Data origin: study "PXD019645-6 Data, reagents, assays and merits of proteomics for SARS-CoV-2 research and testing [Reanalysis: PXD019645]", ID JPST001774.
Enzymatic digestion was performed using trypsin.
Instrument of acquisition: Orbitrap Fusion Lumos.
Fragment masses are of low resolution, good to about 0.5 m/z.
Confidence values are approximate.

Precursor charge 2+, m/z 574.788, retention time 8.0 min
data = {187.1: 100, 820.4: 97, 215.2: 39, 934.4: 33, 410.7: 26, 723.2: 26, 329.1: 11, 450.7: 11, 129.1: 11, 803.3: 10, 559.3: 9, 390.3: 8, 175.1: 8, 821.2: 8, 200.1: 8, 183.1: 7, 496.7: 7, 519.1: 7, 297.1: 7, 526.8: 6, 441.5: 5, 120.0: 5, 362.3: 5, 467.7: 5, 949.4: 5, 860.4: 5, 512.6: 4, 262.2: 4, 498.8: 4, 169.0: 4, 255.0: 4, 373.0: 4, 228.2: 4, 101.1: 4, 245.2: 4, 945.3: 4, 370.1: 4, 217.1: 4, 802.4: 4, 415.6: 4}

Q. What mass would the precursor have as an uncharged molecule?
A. Neutral mass = 2 × (m/z − 1.00728) = 1147.561 Da.

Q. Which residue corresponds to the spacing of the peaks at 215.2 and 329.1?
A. The step is 113.9; asparagine (N) has residue mass 114.0 and matches it.

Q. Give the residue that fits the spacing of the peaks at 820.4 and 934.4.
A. The gap equals 114.0 and corresponds to asparagine (N), which has a residue mass of 114.0.

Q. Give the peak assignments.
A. 175.1 is y1; 262.2 is y2; 390.3 is y3; 519.1 is y4; 723.2 is y6; 362.3 is y6 2+; 820.4 is y7; 410.7 is y7 2+; 934.4 is y8; 467.7 is y8 2+; 215.2 is b2; 329.1 is b3; 245.2 is y2-NH3; 559.3 is y5-NH3; 802.4 is y7-H2O; 803.3 is y7-NH3; 187.1 is a2; 120.0 is imm F

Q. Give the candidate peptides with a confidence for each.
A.
1) TINPFGEQSR: very high, 99%